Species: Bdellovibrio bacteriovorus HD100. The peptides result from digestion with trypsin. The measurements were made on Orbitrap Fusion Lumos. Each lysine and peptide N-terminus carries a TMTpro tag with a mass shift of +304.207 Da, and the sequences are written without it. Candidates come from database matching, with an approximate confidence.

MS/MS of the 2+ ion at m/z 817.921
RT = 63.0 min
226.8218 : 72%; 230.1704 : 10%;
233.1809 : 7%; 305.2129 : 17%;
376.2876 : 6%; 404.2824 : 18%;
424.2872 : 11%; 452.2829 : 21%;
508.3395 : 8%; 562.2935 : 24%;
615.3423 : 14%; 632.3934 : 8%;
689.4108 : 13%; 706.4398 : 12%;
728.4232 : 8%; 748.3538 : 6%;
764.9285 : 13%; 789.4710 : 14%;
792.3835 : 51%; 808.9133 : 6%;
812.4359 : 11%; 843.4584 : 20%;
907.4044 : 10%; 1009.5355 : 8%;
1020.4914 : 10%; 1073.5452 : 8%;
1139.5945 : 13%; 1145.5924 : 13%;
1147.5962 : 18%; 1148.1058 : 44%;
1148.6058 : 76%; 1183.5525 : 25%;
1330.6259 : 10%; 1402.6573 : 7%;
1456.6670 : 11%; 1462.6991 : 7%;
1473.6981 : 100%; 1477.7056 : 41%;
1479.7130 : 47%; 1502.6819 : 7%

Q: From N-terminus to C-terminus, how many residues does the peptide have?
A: 11 residues.

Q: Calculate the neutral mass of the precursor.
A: 1633.827 Da [(m/z − 1.00728) × 2].

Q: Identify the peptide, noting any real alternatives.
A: FYLDTEASQTR (almost certain, 99%)

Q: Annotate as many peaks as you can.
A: 305.21 cleaved tag, 424.29 a1, 452.28 b1, 562.29 y5, 615.34 b2, 728.42 b3, 792.38 y7, 808.91 precursor-H2O++, 843.46 b4, 907.40 y8, 1020.49 y9, 1073.55 b6, 1183.55 y10